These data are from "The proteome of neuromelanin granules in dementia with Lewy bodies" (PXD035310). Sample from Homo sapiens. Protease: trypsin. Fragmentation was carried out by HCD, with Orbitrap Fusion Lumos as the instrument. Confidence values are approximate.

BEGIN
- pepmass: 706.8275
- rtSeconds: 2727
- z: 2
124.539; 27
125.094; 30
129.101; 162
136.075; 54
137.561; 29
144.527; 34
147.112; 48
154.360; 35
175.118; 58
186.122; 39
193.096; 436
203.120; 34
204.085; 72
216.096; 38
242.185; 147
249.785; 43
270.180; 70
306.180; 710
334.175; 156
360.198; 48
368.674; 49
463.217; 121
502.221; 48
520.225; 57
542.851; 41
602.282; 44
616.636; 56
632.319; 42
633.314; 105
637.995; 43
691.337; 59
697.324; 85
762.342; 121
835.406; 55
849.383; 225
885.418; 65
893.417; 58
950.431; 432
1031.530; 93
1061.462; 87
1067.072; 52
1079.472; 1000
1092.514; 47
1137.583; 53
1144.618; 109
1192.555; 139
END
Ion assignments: y1 175.118 | y4 360.198 | y5 520.225 | y6 633.314 | y7 762.342 | y8 849.383 | y9 950.431 | y10 1079.472 | y11 1192.555 | b2 334.175 | b3 463.217 | b7 893.417 | y10-H2O 1061.462 | a1 193.096 | a2 306.180 | immonium Y 136.075
Call: [Carbamidomethyl]-YIETSELC[Carbamidomethyl]GGAR, very likely, 85%
Mods: carbamidomethylation on the N-terminus and carbamidomethylation on C8 | Chemical formula: C58H93N17O22S | Monoisotopic mass: 1411.6402 Da | Precursor error: +0.2 ppm | Protein's organism: Homo sapiens | Observed mass: 1411.640 Da | Order taken from the database: G9-A11